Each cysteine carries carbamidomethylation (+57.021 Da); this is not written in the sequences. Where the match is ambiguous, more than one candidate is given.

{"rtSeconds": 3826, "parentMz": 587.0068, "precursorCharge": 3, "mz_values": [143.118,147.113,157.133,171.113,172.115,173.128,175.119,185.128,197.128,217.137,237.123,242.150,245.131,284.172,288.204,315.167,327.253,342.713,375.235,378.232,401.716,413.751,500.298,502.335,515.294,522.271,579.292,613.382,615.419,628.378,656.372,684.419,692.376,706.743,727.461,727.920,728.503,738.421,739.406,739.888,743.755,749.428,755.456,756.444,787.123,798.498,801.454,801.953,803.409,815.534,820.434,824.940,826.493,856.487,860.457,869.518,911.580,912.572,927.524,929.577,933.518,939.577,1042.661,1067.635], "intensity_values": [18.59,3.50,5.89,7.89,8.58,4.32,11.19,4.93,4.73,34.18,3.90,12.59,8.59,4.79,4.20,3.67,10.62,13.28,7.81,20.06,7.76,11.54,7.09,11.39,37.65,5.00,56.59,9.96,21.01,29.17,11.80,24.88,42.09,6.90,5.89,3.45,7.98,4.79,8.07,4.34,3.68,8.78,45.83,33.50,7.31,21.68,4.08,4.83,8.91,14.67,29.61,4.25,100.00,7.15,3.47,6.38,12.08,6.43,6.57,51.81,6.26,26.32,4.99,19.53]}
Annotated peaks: internal LG-CO 143.118, internal IA-CO 157.133, internal LG 171.113, y1 175.119, internal IA 185.128, internal LQ 242.150, y2 288.204, b6 2+ 342.713, y3 375.235, b7 2+ 378.232, y7-H2O 2+ 401.716, b8 2+ 413.751, b4 500.298, y5-CH4SO 515.294, y4 522.271, y5 579.292, b5 613.382, y6-CH4SO 628.378, b6 684.419, y6 692.376, a7 727.461, b7 755.456, a8 798.498, y15 2+ 801.953, y7-NH3 803.409, y7 820.434, b8 826.493, y8-CH4SO 869.518, a9 911.580, y8 933.518, b9 939.577, b10 1067.635
Best candidate: RPFVIAAALQLGM(+15.99)SLR
Reliability: secure, 99%
Mods: oxidation on M13
Molecular formula: C79H135N23O20S
Monoisotopic mass: 1757.9974 Da
Share of listed intensity explained: 66%
Bond coverage: 13 of 15
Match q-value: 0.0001
Another precursor seems to contribute: MINSLITLLR (2+, m/z 587.35): b2 245.131, y4 502.335, y5 615.419, y6 728.503, y7 815.534, y8 929.577, y9 1042.661

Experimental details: Material from Drosophila melanogaster was analysed. The proteins had been digested by trypsin. Spectra were recorded on Orbitrap Eclipse using HCD fragmentation.